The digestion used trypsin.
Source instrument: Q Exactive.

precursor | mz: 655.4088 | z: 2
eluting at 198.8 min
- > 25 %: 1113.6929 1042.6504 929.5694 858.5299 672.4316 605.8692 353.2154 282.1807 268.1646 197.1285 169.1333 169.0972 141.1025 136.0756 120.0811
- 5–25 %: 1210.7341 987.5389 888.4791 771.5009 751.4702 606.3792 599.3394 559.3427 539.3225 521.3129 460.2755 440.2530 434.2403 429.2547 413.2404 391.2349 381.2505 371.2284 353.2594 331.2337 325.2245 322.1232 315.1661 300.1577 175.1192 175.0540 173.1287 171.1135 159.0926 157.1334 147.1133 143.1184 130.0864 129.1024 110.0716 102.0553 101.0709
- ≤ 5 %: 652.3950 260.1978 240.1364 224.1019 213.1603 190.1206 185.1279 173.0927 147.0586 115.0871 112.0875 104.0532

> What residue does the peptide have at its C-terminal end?
The residue is lysine (K).

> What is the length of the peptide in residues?
It contains 13 residues.

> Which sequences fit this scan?
VPALASVIVEALK (confidence 99%)

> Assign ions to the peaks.
147.1133 y1, 260.1978 y2, 331.2337 y3, 460.2755 y4, 559.3427 y5, 672.4316 y6, 771.5009 y7, 858.5299 y8, 929.5694 y9, 1042.6504 y10, 1113.6929 y11, 1210.7341 y12, 605.8692 y12^2+, 197.1285 b2, 268.1646 b3, 381.2505 b4, 539.3225 b6, 751.4702 b8, 129.1024 y1-H2O, 130.0864 y1-NH3, 521.3129 b6-H2O, 169.1333 a2, 141.1025 int(PA-CO), 157.1334 int(AL-CO), 169.0972 int(PA), 185.1279 int(AL), 213.1603 int(VI), 282.1807 int(PAL), 300.1577 int(VEA), 353.2154 int(PALA), 371.2284 int(LASV), 413.2404 int(IVEA), 440.2530 int(PALAS), 102.0553 immonium E

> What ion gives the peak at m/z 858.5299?
The ion at m/z 858.5299 is y8, corresponding to the last 8 residues (SVIVEALK), charge 1+.

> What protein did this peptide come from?
Calmodulin-binding protein (SHCRBa_107_F16_R_30, A0A059Q2Y8, Saccharum hybrid), residues 34 to 46.